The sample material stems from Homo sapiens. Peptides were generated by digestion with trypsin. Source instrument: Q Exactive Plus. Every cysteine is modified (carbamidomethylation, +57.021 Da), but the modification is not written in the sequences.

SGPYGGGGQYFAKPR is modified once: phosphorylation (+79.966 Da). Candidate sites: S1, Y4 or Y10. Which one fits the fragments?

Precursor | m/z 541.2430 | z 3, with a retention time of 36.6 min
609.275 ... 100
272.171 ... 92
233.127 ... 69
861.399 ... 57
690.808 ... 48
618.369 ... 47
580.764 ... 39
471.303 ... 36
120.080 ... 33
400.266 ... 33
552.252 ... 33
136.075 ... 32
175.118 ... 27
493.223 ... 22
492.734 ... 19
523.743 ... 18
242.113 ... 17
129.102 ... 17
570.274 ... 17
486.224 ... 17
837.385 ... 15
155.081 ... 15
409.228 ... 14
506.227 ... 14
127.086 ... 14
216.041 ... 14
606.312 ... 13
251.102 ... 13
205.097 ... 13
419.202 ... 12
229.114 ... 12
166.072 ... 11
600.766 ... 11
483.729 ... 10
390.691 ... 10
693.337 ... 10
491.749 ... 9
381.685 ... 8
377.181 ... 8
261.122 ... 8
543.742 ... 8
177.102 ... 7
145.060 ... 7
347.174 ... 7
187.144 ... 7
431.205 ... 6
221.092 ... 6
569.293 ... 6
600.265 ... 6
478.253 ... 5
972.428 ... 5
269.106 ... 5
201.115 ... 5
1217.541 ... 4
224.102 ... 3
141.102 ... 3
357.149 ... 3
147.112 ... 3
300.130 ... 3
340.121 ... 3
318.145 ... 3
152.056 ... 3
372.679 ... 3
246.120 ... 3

The answer is Y10, corresponding to SGPYGGGGQY(+79.97)FAKPR. Placement on Y10 fits y10^2 at 580.764, y11^2 at 609.275 and y6 at 861.399; placement on Y4 does not. With the modification on Y10 there is a fit to y11^2 at 609.275, y12^2 at 690.808 and y6 at 861.399; with it on S1 there is not.

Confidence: 99%
Peak assignments: {"y11^2": 609.275, "y2": 272.171, "int(PY-CO)": 233.127, "y6": 861.399, "y12^2": 690.808, "y5": 618.369, "y10^2": 580.764, "y4": 471.303, "imm F": 120.080, "y3": 400.266, "y9^2": 552.252, "imm Y": 136.075, "y1": 175.118, "y13^3": 493.223, "y8^2": 523.743, "b3": 242.113, "int(GP)": 155.081, "int(GP-CO)": 127.086, "imm Y(ph)": 216.041, "y11-NH3^2": 600.766, "int(PY)": 261.122, "y9-NH3^2": 543.742, "b2": 145.060, "y6^2": 431.205, "int(YG)": 221.092, "y7-NH3": 972.428, "y11": 1217.541, "b3-H2O": 224.102, "int(GGGQ)": 300.130, "int(GPY)": 318.145}